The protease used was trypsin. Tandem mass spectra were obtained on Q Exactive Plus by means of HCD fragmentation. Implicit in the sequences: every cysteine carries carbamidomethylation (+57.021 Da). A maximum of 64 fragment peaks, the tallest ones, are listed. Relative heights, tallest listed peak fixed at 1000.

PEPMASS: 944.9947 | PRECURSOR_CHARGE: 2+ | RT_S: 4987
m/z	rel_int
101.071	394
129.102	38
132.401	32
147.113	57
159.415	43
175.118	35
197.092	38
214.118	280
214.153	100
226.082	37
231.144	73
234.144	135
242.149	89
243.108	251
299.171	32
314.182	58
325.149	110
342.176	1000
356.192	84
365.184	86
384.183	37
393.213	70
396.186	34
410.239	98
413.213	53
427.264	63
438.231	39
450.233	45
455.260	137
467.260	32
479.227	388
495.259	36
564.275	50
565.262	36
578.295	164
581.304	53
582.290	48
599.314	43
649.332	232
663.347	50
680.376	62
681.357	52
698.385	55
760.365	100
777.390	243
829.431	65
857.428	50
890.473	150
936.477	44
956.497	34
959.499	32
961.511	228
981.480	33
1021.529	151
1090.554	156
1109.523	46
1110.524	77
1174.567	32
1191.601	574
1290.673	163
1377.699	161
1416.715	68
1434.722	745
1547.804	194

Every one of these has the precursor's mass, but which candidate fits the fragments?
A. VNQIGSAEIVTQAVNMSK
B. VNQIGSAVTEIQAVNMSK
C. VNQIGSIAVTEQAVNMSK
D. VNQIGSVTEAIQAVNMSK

Best fit: D
b and y ions matched: 15 for A, 16 for B, 15 for C and 20 for D.

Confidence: very high
Fragment annotation: Imm-Q 101.071, y1-H2O 129.102, y1 147.113, b2-NH3 197.092, b2 214.118, int(QI-CO) 214.153, y2 234.144, int(QI) 242.149, int(NQ) 243.108, int(QIG) 299.171, a3 314.182, b3-NH3 325.149, b3 342.176, int(NQI) 356.192, y3 365.184, int(NQIG) 413.213, a4 427.264, b4-NH3 438.231, b4 455.260, y4 479.227, b5-NH3 495.259, y5 578.295, b6-H2O 581.304, b6-NH3 582.290, b6 599.314, y6 649.332, b7-H2O 680.376, b7-NH3 681.357, b7 698.385, y7-NH3 760.365, y7 777.390, y16-H2O^2 829.431, y8 890.473, p-NH3^2 936.477, y9 961.511, y10 1090.554, y11-NH3 1174.567, y11 1191.601, y12 1290.673, y13 1377.699, y14-H2O 1416.715, y14 1434.722, y15 1547.804